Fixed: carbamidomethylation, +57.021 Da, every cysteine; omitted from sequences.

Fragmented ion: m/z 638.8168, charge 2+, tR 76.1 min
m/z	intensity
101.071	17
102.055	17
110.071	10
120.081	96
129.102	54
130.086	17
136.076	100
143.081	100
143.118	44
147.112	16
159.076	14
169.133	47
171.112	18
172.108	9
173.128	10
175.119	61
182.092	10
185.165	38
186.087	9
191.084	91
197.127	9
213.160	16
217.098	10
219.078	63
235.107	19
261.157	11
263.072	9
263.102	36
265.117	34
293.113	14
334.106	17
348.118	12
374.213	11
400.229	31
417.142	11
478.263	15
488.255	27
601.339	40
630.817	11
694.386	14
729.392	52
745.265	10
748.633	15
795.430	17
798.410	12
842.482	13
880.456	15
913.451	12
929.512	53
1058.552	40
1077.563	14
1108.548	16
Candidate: SMESLQLNAQR, highly likely
Molecular formula: C51H89N17O19S | Calculated mass: 1275.6241 Da | Precursor error: -4.0 ppm | Stretches of unproven order: S1-M2, A9-Q10
Peak assignments:
191.084	a2
219.078	b2
175.119	y1
929.512	y8
729.392	y6
1058.552	y9
601.339	y5
488.255	y4
102.055	imm. E
101.071	imm. Q
842.482	y7
348.118	b3
417.142	b4-H2O
374.213	y3

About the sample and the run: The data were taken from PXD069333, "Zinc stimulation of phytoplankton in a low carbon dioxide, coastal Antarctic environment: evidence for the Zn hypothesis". Sample conditions: organism: marine phytoplankton community (marine metagenome); material: seawater particulate biomass on GFF filter; setting: coastal Antarctic surface ocean, shipboard incubation; treatment: iron. Cleaved with trypsin. Acquisition was done on Orbitrap Fusion.